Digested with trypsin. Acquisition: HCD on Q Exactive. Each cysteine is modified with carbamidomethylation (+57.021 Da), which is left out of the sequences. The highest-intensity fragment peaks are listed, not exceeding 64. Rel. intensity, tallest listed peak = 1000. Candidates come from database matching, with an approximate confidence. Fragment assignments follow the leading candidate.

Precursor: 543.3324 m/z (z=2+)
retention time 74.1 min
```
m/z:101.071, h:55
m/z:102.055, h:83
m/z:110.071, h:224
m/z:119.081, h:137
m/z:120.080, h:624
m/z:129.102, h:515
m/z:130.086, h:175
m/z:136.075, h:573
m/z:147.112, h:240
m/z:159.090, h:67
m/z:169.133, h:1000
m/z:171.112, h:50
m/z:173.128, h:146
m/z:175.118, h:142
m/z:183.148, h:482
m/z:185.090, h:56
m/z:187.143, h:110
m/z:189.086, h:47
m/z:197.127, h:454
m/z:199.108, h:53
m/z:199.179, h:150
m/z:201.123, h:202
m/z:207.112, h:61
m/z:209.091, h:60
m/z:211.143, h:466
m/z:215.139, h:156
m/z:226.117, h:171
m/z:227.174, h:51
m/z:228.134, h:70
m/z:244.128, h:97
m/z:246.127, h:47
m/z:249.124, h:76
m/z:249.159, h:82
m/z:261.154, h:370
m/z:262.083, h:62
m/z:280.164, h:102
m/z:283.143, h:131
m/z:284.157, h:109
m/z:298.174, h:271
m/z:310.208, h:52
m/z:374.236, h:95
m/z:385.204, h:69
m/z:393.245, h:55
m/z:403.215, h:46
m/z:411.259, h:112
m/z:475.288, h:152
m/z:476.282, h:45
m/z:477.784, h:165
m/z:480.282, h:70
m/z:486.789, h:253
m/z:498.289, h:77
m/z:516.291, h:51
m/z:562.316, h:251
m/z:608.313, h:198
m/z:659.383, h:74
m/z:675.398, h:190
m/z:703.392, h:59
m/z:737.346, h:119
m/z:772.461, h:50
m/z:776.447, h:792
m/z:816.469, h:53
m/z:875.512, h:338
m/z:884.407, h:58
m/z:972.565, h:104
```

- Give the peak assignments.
  147.112 y1 | 261.154 y2 | 374.236 y3 | 475.288 y4 | 562.316 y5 | 675.398 y6 | 776.447 y7 | 875.512 y8 | 972.565 y9 | 486.789 y9^2+ | 211.143 b2 | 310.208 b3 | 411.259 b4 | 129.102 y1-18 | 130.086 y1-17 | 244.128 y2-17 | 477.784 y9-18^2+ | 393.245 b4-18 | 183.148 a2 | 280.164 internal PVT-18 | 298.174 internal PVT | 403.215 internal TLST | 498.289 internal PVTLS

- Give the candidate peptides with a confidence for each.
  LPVTLSTLNK
Chance of being right: 99%

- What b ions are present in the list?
  b2, b3 and b4.

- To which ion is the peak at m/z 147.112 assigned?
  The peak at m/z 147.112 is y1: the last residue (K), charge 1+.

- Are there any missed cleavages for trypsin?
  Count: 0.